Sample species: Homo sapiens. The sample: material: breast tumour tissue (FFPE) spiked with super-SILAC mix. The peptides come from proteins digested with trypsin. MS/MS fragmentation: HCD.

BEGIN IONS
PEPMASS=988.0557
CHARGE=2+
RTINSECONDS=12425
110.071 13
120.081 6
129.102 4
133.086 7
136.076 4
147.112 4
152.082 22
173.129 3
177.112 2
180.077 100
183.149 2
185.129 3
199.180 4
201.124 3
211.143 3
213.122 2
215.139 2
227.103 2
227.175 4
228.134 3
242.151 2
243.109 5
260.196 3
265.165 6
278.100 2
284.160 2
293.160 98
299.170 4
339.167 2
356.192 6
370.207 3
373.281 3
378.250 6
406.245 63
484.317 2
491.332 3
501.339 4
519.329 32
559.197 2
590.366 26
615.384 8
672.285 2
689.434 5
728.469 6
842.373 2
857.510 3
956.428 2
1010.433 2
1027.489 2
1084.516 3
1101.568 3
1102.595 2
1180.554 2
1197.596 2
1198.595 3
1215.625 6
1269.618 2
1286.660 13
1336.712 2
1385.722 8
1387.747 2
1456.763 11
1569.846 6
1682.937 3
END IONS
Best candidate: [Acetyl]-HILLAVANDEELNQLLK
Confidence: confident
Mods: acetylation on the N-terminus; Molecular formula: C88H147N23O28; Calculated mass: 1974.0786 Da; Precursor mass error: +9.2 ppm; Share of listed intensity explained: 86%; Cleavages seen: 15 of 16; Measured neutral mass: 1974.097 Da; Stretches of unproven order: D9-E10
Fragment matches:
- 147.11: y1
- 260.20: y2
- 373.28: y3
- 501.34: y4
- 615.38: y5
- 728.47: y6
- 857.51: y7
- 1101.57: y9
- 1215.63: y10
- 1286.66: y11
- 1385.72: y12
- 1456.76: y13
- 1569.85: y14
- 1682.94: y15
- 180.08: b1
- 293.16: b2
- 406.25: b3
- 519.33: b4
- 590.37: b5
- 689.43: b6
- 129.10: y1-18
- 484.32: y4-17
- 1198.60: y10-17
- 152.08: a1
- 265.17: a2
- 378.25: a3
- 491.33: a4
- 185.13: internal-LA
- 199.18: internal-IL-28
- 227.18: internal-IL
- 228.13: internal-LN
- 242.15: internal-QL
- 243.11: internal-NQ
- 356.19: internal-LNQ
- 110.07: immonium H